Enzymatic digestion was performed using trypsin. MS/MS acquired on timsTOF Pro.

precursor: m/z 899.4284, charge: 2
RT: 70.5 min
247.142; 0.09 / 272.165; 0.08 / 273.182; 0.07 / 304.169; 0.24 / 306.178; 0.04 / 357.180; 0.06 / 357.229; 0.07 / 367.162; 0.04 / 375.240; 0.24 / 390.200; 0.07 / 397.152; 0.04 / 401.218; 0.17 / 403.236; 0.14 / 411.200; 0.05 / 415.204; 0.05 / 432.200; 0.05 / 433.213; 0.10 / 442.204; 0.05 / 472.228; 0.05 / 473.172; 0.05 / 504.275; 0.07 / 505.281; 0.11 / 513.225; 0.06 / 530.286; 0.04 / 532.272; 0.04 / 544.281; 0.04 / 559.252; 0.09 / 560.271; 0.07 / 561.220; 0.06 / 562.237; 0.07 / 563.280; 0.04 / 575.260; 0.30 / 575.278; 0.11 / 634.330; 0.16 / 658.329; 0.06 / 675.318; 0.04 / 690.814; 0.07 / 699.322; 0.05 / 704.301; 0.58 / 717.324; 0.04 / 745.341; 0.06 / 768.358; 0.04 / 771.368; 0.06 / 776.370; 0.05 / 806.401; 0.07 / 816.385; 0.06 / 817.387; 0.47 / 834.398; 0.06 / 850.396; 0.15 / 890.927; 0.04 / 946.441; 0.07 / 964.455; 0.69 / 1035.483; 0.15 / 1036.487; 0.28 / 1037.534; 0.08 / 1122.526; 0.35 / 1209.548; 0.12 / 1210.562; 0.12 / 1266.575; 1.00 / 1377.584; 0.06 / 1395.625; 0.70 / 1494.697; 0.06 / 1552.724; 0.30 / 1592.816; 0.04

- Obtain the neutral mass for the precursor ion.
  Taking the proton mass 1.00728 off the m/z and then multiplying by 2 gives 1796.842 Da.

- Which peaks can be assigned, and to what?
  y3 +EPR (401.218); y4 +C(pam) (575.260); y5 +E (704.301); y6 +L (817.387); y7 +F (964.455); y8 +A (1035.483); y9 +S (1122.526); y10 +S (1209.548); y11 +G (1266.575); y12 +E (1395.625); y13 +V (1494.697); y14++ +G (776.370); b2 +VF (247.142); b3 +G (304.169); b4 +V (403.236); b5 +E (532.272); b9 (834.398); y7-H2O (946.441); y12-H2O (1377.584); b7-H2O (658.329); b8-H2O (745.341); b9-H2O (816.385); a4 (375.240); a9 (806.401); p-NH3++ (890.927); int FLE (390.200)

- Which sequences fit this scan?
    VFGVEGSSAFLEC(pam)EPR, 99%

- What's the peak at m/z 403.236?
  m/z 403.236: b4, the first 4 residues (VFGV), charge 1+.

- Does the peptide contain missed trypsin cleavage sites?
  Zero missed sites.

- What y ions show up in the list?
  y3, y4, y5, y6, y7, y8, y9, y10, y11, y12, y13 and y14.